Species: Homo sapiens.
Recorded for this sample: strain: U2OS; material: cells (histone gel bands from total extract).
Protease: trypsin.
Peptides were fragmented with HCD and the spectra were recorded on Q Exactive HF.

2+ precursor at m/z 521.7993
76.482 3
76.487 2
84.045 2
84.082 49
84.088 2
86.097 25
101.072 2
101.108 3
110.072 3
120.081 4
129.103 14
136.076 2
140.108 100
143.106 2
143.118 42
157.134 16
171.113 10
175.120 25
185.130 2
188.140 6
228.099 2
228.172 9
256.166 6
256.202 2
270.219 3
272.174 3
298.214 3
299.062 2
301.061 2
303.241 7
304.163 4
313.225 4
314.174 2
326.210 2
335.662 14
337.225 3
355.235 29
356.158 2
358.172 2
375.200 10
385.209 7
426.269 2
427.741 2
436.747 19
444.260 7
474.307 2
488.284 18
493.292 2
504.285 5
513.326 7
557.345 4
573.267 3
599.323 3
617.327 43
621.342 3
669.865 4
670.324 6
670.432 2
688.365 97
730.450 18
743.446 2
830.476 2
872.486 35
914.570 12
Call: GLK[+56.0262]AELAER - 0.90
Monoisotopic mass: 1041.5819 Da
Explained intensity: 57%
From protein: Heterogeneous nuclear ribonucleoprotein U-like protein 1 (HNRNPUL1, Q9BUJ2)
Taxon: Homo sapiens
Neutral mass: 1041.584 Da
Stretches of unproven order: none
What each peak is: y6 at 688.37; y5 at 617.33; a2 at 143.12; y7 at 872.49; b3 at 355.24; Imm-L/I at 86.10; y1 at 175.12; y7^2 at 436.75; y4 at 488.28; internal LA-CO at 157.13; y3 at 375.20; b2 at 171.11; internal K[+56.0262]A-CO at 228.17; internal K[+56.0262]AE at 385.21; internal K[+56.0262]A at 256.17; y2 at 304.16; internal LK[+56.0262]-CO at 270.22; internal LK[+56.0262] at 298.21; b3-H2O at 337.23; Imm-E-H2O at 84.05; y3-NH3 at 358.17; internal LA at 185.13; internal AEL at 314.17; y7-H2O^2 at 427.74; b4 at 426.27; y8^2 at 493.29